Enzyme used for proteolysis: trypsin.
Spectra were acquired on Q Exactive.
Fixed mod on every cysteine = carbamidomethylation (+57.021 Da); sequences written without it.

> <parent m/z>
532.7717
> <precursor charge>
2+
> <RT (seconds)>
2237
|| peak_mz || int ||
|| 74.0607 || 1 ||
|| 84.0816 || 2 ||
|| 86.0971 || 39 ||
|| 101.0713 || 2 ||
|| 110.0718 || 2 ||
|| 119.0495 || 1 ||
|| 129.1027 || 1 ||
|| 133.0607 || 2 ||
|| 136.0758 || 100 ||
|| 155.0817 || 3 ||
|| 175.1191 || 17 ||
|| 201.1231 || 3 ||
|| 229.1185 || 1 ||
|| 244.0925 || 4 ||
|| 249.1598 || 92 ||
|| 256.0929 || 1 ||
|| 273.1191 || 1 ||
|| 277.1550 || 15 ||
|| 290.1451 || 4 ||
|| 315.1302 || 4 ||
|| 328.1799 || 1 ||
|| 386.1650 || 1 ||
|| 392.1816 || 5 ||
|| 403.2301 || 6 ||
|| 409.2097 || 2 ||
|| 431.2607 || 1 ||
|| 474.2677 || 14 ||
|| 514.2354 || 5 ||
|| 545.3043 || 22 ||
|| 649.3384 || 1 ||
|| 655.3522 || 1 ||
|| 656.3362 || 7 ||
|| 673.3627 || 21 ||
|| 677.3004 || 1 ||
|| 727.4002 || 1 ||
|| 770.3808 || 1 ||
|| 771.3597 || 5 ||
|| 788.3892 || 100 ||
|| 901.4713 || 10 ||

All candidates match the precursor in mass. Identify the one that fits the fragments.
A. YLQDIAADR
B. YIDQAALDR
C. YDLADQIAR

Answer B: YIDQAALDR. Count of matched b and y ions: 6 for A, 10 for B and 4 for C.

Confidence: 99%
Assigned peaks:
136.0758: Y immonium
788.3892: y7
249.1598: a2
86.0971: L/I immonium
545.3043: y5
673.3627: y6
175.1191: y1
277.1550: b2
474.2677: y4
901.4713: y8
656.3362: y6-NH3
403.2301: y3
392.1816: b3
771.3597: y7-NH3
315.1302: internal DQA
244.0925: internal DQ
290.1451: y2
201.1231: internal ID-CO
101.0713: Q immonium
273.1191: y2-NH3
386.1650: internal DQAA
770.3808: y7-H2O
655.3522: y6-H2O
229.1185: internal ID
328.1799: y6-H2O²⁺